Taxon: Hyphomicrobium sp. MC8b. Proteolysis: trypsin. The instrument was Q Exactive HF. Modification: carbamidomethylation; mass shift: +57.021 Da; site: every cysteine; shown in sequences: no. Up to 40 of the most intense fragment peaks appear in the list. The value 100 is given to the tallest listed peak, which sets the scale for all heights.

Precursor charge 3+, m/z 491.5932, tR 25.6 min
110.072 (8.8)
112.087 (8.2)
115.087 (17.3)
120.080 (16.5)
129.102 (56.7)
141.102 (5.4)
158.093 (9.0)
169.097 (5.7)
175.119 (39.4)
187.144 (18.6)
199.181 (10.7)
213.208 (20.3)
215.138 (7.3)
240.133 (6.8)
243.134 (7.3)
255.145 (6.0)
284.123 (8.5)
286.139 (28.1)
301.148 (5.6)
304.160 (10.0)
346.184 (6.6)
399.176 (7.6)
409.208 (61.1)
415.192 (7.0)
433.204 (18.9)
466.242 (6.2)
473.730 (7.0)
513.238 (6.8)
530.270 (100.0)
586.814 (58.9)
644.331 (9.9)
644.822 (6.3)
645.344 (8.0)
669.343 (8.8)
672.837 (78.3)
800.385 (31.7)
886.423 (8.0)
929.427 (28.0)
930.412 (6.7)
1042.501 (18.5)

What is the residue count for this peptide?
The peptide is 14 residues long.

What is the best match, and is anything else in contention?
KGDLLEMRPSGGGR, probability 0.99

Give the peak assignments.
imm. R-NH3 112.09, y1-NH3 158.09, b2-NH3 169.10, y1 175.12, internal LE-CO 215.14, internal LE 243.13, b3-NH3 284.12, internal GDL 286.14, b3 301.15, y4 346.18, y8^2+ 409.21, y9^2+ 473.73, y6-NH3 513.24, y6 530.27, y11^2+ 586.81, y12^2+ 644.33, y7-NH3 669.34, y13^2+ 672.84, y8-NH3 800.39, y9-NH3 929.43, y10-NH3 1042.50

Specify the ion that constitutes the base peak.
You are looking at y6 at m/z 530.270, which corresponds to the last 6 residues (PSGGGR), charge 1+.